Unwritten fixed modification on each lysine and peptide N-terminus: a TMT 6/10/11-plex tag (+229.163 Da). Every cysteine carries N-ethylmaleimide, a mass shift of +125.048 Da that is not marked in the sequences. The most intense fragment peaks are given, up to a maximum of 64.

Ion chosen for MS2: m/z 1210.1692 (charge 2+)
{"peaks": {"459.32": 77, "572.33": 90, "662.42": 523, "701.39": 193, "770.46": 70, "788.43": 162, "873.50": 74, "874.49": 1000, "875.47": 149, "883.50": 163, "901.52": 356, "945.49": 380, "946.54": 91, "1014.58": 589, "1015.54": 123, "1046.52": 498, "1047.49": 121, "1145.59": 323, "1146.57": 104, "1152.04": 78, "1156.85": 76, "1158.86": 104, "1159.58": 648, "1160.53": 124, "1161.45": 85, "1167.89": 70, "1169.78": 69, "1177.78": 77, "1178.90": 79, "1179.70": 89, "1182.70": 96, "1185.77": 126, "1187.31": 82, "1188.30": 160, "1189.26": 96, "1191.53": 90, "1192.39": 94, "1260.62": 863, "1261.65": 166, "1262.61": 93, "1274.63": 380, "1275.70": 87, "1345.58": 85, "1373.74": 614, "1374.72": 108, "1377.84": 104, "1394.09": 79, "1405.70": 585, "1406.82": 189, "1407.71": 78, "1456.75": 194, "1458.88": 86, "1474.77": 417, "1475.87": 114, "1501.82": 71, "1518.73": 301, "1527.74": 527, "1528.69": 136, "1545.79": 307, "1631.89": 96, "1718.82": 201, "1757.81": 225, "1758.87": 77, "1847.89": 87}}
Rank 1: GTALESLIMDITAPDSQAK
Estimated confidence: confident
PTMs: only the fixed ones; Chemical formula: C99[13C]8H181N23[15N]2O35S; Monoisotopic mass: 2418.3082 Da; Mass error: +6.5 ppm; Matched intensity: 85%; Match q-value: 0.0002; Protein: Microtubule-actin cross-linking factor 1, isoforms 1/2/3/4 (Macf1, Q9QXZ0); Protein positions: 4352-4370; Protein's organism: Mus musculus; Stretches of unproven order: G1-A3, P14-D15, S16-K19
Ion assignments: 459.32 b3; 572.33 b4; 662.42 y4; 701.39 b5; 770.46 b6-H2O; 788.43 b6; 873.50 a7; 874.49 y6; 875.47 y6 iso1; 883.50 b7-H2O; 901.52 b7; 945.49 y7; 946.54 y7 iso1; 1014.58 b8; 1015.54 b8 iso1; 1046.52 y8; 1047.49 y8 iso1; 1145.59 b9; 1146.57 b9 iso1; 1159.58 y9; 1160.53 y9 iso1; 1260.62 b10; 1261.65 b10 iso1; 1274.63 y10; 1275.70 y10 iso1; 1373.74 b11; 1374.72 b11 iso1; 1405.70 y11; 1406.82 y11 iso1; 1456.75 b12-H2O; 1474.77 b12; 1475.87 b12 iso1; 1501.82 y12-NH3; 1518.73 y12; 1527.74 b13-H2O; 1528.69 b13-H2O iso1; 1545.79 b13; 1631.89 y13; 1718.82 y14; 1757.81 b15; 1758.87 b15 iso1; 1847.89 y15

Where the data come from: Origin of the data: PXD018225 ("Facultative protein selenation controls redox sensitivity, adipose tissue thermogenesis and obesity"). In terms of species, the sample is from Mus musculus. Enzymatic digestion was performed using trypsin. Precursors were fragmented using CID; instrument: LTQ Orbitrap Velos. Low-resolution MS/MS; allow 0.5 m/z on fragment masses.